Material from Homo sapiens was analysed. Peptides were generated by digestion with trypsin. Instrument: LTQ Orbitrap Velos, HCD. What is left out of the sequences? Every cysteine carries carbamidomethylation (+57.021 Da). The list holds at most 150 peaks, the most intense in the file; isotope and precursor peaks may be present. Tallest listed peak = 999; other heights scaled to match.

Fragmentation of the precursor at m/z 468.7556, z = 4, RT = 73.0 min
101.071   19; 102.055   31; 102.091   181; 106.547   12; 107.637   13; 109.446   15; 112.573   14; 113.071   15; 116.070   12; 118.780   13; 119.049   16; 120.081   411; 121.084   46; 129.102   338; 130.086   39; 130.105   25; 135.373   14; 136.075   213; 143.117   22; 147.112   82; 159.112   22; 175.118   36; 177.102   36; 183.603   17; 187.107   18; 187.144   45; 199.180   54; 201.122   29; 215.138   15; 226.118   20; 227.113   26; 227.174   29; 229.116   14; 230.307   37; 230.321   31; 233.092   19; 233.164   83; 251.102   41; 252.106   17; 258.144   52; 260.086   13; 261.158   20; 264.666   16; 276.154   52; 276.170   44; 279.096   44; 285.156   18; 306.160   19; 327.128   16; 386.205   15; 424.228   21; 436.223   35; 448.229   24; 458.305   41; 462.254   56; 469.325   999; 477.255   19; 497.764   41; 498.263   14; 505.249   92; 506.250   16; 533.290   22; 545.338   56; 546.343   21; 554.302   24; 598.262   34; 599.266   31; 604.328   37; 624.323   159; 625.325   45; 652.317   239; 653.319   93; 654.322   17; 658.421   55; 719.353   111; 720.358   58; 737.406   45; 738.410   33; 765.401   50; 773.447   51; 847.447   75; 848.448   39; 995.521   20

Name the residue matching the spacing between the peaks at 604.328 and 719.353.
With a residue mass of 115.027, aspartate (D) matches the gap of 115.025.

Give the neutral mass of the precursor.
1870.993 Da, i.e. (m/z − 1.00728) × 4.

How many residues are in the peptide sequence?
17 residues.

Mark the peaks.
  102.055 imm(E)
  120.081 imm(F)
  121.084 imm(F) M+1
  129.102 y1-H2O
  130.086 y1-NH3
  130.105 y1-H2O M+1
  147.112 y1
  227.113 b2-NH3
  258.144 y2-H2O
  276.154 y2
  386.205 internal-KDAA
  424.228 y8++
  448.229 b4
  462.254 y4
  477.255 a5
  497.764 y9++
  498.263 y9++ M+1
  505.249 b5
  506.250 b5 M+1
  533.290 y5
  554.302 y10++
  604.328 y6
  624.323 a6
  625.325 a6 M+1
  652.317 b6
  653.319 b6 M+1
  654.322 b6 M+2
  719.353 y7
  720.358 y7 M+1
  737.406 a7
  738.410 a7 M+1
  765.401 b7
  847.447 y8
  848.448 y8 M+1

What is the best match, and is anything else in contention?
SRGFGFILFKDAASVEK
Confidence in the match: 99%

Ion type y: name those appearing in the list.
y1, y2, y4, y5, y6, y7, y8, y9 and y10.

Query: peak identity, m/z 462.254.
The identity of the m/z 462.254 peak is y4: the last 4 residues (SVEK), charge 1+.

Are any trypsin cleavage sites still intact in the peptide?
The peptide has 2, after R2 and K10.